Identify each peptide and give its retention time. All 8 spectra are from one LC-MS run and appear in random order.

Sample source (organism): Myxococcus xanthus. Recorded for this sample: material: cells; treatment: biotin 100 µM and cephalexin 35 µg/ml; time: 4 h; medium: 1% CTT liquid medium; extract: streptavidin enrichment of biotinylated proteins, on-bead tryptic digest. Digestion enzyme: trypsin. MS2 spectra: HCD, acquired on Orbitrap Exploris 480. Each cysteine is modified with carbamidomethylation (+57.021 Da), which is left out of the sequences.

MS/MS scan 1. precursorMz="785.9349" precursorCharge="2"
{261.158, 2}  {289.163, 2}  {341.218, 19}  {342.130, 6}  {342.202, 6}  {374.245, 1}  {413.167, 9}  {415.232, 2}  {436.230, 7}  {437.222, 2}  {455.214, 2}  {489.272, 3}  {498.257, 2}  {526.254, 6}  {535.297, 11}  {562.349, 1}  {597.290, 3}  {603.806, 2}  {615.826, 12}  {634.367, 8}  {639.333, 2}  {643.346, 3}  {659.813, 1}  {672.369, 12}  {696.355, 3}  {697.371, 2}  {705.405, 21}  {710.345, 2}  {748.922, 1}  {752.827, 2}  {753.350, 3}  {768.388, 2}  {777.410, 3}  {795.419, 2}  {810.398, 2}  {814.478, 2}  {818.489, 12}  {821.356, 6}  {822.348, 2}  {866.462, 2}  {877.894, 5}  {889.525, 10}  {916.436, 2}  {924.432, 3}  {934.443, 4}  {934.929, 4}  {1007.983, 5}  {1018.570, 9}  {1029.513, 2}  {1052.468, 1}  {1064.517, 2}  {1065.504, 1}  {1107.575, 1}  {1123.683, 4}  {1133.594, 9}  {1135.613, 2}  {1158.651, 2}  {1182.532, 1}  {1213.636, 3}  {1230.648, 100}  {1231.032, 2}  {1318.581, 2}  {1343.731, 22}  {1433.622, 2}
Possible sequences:
- VQLPDEAIAVVFNR, probability 0.99
Interpreted peaks: 289.163 y2 +NR | 436.230 y3 +F | 535.297 y4 +V | 634.367 y5 +V | 705.405 y6 +A | 818.489 y7 +I | 889.525 y8 +A | 1018.570 y9 +E | 1133.594 y10 +D | 1230.648 y11 +P | 615.826 y11 2+ | 1343.731 y12 +L | 672.369 y12 2+ | 341.218 b3 +VQL | 866.462 b8 | 342.130 internal PDE | 413.167 internal PDEA | 455.214 internal LPDE | 526.254 internal PDEAI | 597.290 internal PDEAIA
Probably co-isolated: AFHELGFNITEGYGLTEAAPVLAVTKPGNK (4+), giving 415.232 y4 | 814.478 y8 | 916.436 b8 | 1029.513 b9 | 1123.683 y11
Eluted at 34.2 min

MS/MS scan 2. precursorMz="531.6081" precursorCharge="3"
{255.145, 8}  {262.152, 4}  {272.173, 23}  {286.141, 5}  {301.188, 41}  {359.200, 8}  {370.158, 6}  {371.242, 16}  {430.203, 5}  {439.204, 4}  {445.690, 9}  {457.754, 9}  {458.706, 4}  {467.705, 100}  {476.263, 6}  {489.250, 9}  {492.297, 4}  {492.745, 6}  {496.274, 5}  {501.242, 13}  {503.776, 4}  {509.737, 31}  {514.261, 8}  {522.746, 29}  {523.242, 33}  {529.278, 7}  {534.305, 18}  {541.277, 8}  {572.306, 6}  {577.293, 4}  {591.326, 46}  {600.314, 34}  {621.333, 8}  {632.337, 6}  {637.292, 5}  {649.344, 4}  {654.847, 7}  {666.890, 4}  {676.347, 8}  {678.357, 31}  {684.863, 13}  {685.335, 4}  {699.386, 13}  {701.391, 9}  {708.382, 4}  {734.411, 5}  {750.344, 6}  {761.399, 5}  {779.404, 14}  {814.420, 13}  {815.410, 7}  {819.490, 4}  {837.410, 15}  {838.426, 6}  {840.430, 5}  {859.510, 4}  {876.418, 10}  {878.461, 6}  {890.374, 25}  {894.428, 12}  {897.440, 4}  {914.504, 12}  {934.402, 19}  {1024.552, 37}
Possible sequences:
- KWDAVVDTSGYVPR, probability 0.99
Interpreted peaks: 272.173 y2 +PR | 371.242 y3 +V | 534.305 y4 +Y | 591.326 y5 +G | 678.357 y6 +S | 779.404 y7 +T | 894.428 y8 +D | 430.203 b3 +KWD | 501.242 b4 +A | 600.314 b5 +V | 699.386 b6 +V | 814.420 b7 +D | 255.145 y2-NH3 | 761.399 y7-H2O | 876.418 y8-H2O | 439.204 y8-NH3 2+ | 897.440 b8-H2O | 492.745 b9-H2O 2+ | 286.141 internal DAV
Eluted at 22.1 min

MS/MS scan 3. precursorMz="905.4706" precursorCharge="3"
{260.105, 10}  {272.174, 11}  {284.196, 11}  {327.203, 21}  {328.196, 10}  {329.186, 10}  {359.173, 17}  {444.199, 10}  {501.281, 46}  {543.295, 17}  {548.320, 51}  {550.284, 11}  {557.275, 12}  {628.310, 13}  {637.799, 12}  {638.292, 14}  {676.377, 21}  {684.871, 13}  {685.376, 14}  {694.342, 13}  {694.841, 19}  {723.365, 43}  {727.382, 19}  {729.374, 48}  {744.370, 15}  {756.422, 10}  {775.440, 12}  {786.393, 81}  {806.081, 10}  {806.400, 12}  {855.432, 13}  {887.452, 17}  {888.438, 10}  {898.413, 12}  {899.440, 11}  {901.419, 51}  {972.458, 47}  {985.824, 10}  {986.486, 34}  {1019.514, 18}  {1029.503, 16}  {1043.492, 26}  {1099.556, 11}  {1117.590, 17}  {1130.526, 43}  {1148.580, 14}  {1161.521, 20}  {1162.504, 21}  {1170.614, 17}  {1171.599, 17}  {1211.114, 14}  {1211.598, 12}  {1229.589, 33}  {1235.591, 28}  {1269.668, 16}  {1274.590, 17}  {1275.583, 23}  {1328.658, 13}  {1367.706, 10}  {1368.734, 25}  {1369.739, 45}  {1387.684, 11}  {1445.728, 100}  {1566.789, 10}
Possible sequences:
- LMQGLPSGAMLAVPLSEDEVQPYLR, probability 0.99
Interpreted peaks: 548.320 y4 | 676.377 y5 +Q | 775.440 y6 +V | 1019.514 y8 +DE | 1235.591 y10 +SE | 1445.728 y12 +PL | 723.365 y12 2+ | 1171.599 y22 2+ | 543.295 b5 | 727.382 b7 +PS | 855.432 b9 +GA | 986.486 b10 +M | 1099.556 b11 +L | 1170.614 b12 +A | 1269.668 b13 +V | 887.452 y7-NH3 | 1029.503 y19-NH3 2+ | 260.105 internal GAM | 284.196 internal LAV | 557.275 internal PSGAML
Eluted at 36.9 min

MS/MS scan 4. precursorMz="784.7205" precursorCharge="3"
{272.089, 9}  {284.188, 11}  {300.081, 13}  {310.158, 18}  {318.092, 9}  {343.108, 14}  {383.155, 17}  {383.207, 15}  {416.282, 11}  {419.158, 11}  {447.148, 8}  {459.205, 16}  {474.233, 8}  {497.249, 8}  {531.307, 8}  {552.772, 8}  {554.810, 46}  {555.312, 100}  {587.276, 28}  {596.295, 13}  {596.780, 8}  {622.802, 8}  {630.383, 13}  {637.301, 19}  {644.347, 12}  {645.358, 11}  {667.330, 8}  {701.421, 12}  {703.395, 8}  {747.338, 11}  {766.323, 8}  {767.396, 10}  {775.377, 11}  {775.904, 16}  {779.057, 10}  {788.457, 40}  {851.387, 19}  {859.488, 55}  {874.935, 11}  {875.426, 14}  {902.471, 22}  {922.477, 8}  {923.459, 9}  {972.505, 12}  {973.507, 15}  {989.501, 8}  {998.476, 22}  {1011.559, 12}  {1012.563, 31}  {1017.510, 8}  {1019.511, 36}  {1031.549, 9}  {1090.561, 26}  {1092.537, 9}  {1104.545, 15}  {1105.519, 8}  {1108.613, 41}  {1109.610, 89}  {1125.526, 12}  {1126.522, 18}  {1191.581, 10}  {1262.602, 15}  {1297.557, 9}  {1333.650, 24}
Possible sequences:
- AEAIRFDVSDSAACASAVDGIVK, probability 0.99
Interpreted peaks: 416.282 y4 | 531.307 y5 +D | 630.383 y6 +V | 701.421 y7 +A | 788.457 y8 +S | 859.488 y9 +A | 1019.511 y10 +C | 1090.561 y11 +A | 775.377 y16 2+ | 902.471 b8 | 989.501 b9 +S | 1104.545 b10 +D | 552.772 b10 2+ | 1191.581 b11 +S | 596.295 b11 2+ | 1262.602 b12 +A | 1333.650 b13 +A | 667.330 b13 2+ | 747.338 b14 2+ +C | 587.276 b11-H2O 2+ | 622.802 b12-H2O 2+ | 779.057 prec-NH3 3+
Eluted at 26.0 min

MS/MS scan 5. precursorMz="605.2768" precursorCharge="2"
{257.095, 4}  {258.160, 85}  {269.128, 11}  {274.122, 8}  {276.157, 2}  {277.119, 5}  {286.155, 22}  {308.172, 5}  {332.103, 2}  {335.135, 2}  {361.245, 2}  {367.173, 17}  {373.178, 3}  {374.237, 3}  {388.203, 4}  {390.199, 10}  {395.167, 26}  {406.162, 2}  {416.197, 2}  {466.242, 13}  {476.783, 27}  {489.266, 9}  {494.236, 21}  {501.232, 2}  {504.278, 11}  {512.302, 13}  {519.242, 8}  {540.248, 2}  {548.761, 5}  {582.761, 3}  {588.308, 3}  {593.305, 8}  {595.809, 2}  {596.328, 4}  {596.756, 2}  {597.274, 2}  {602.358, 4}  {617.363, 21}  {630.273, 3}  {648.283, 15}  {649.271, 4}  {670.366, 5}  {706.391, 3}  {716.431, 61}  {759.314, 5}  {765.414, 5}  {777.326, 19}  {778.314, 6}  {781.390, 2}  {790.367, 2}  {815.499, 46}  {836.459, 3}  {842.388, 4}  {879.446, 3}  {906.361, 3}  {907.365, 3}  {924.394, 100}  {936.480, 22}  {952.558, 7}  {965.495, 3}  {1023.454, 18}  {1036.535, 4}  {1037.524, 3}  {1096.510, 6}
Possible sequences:
- WVFEEENEK, probability 0.99
Interpreted peaks: 276.157 y2 +EK | 390.199 y3 +N | 519.242 y4 +E | 648.283 y5 +E | 777.326 y6 +E | 924.394 y7 +F | 1023.454 y8 +V | 286.155 b2 +WV | 501.232 y4-H2O | 630.273 y5-H2O | 759.314 y6-H2O | 907.365 y7-NH3 | 258.160 a2 | 596.756 prec-NH3 2+ | 277.119 internal FE | 406.162 internal FEE
Eluted at 19.2 min

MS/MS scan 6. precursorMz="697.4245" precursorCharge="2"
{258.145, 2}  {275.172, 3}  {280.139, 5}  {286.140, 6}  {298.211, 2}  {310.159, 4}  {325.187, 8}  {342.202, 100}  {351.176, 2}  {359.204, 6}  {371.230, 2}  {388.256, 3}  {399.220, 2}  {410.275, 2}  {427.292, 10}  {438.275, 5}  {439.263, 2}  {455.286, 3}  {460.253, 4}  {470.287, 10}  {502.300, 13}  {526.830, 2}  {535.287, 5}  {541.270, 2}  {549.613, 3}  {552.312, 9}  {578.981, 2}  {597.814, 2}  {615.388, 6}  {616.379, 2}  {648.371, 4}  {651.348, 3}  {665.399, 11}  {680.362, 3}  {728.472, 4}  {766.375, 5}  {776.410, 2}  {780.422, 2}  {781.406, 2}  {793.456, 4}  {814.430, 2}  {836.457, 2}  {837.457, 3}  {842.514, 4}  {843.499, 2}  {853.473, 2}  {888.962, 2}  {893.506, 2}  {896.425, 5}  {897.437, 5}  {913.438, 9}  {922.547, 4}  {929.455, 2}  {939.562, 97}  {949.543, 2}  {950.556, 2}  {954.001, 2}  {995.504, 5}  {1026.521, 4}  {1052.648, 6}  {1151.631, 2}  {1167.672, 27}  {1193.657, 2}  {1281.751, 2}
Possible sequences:
- IIDIPNLINIQK, probability 0.99
Interpreted peaks: 275.172 y2 +QK | 388.256 y3 +I | 502.300 y4 +N | 615.388 y5 +I | 728.472 y6 +L | 842.514 y7 +N | 939.562 y8 +P | 470.287 y8 2+ | 1052.648 y9 +I | 526.830 y9 2+ | 1167.672 y10 +D | 342.202 b3 +IID | 455.286 b4 +I | 258.145 y2-NH3 | 371.230 y3-NH3 | 922.547 y8-NH3 | 648.371 b6-H2O | 427.292 a4 | 325.187 internal IPN | 438.275 internal IPNL | 552.312 internal PNLIN | 665.399 internal PNLINI
Probably co-isolated: AAHAAGLTHHNIKPENVLFDVYGNAK (4+), giving 280.139 b3 | 351.176 b4 | 651.348 y6 | 766.375 y7 | 913.438 y8 | 1026.521 y9
Eluted at 33.1 min

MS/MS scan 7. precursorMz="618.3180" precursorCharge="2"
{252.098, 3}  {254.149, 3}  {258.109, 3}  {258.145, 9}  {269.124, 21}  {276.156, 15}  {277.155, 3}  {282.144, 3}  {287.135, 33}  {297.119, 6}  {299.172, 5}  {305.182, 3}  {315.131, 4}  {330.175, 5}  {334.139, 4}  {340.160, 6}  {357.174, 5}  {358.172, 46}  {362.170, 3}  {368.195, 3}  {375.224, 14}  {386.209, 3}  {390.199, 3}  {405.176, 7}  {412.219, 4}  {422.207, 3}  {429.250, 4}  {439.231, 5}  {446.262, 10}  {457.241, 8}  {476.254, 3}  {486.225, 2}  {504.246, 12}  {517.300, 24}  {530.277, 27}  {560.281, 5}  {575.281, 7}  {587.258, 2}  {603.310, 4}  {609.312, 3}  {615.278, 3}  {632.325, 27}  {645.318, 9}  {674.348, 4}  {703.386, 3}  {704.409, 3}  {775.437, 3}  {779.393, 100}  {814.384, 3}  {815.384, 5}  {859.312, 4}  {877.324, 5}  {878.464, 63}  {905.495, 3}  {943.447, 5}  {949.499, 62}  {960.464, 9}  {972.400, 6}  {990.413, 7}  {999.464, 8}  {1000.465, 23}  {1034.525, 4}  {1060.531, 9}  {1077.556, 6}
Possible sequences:
- ASQAVFDAAVEK, probability 0.99
Interpreted peaks: 276.156 y2 +EK | 375.224 y3 +V | 446.262 y4 +A | 517.300 y5 +A | 632.325 y6 +D | 779.393 y7 +F | 390.199 y7 2+ | 878.464 y8 +V | 949.499 y9 +A | 1077.556 y10 +Q | 287.135 b3 +ASQ | 358.172 b4 +A | 457.241 b5 +V | 258.145 y2-H2O | 1060.531 y10-NH3 | 530.277 y10-H2O 2+ | 269.124 b3-H2O | 340.160 b4-H2O | 439.231 b5-H2O | 943.447 b10-NH3 | 330.175 a4 | 609.312 prec-H2O 2+ | 258.109 internal DAA | 299.172 internal QAV | 334.139 internal FDA | 357.174 internal DAAV | 362.170 internal VFD | 405.176 internal FDAA
Eluted at 16.5 min

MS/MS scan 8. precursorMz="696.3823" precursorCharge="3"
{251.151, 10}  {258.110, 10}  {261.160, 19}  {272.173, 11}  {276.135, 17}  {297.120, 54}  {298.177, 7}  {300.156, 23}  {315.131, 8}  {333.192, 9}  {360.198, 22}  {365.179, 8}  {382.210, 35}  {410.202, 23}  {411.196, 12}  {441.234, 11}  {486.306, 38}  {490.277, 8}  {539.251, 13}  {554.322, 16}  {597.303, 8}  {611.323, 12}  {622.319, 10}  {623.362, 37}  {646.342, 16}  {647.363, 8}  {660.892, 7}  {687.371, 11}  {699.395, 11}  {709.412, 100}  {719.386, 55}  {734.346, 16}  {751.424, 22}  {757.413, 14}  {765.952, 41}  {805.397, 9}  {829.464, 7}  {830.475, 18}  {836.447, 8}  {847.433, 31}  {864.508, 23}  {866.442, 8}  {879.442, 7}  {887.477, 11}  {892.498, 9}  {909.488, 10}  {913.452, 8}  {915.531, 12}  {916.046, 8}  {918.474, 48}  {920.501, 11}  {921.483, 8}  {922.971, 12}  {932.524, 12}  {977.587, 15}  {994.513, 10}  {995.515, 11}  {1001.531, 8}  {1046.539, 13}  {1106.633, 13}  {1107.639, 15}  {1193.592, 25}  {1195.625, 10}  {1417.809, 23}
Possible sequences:
- EQGLELPTLELLQHPTIR, probability 0.90
Interpreted peaks: 486.306 y4 | 623.362 y5 +H | 751.424 y6 +Q | 864.508 y7 +L | 977.587 y8 +L | 1106.633 y9 +E | 660.892 y11 2+ +TL | 1417.809 y12 +P | 709.412 y12 2+ | 765.952 y13 2+ +L | 830.475 y14 2+ +E | 915.531 y16 2+ +GL | 258.110 b2 +EQ | 315.131 b3 +G | 297.120 b3-H2O | 410.202 b4-H2O | 539.251 b5-H2O | 300.156 internal GLE | 441.234 internal ELPT | 554.322 internal PTLEL | 1107.639 y9 13C
Eluted at 34.8 min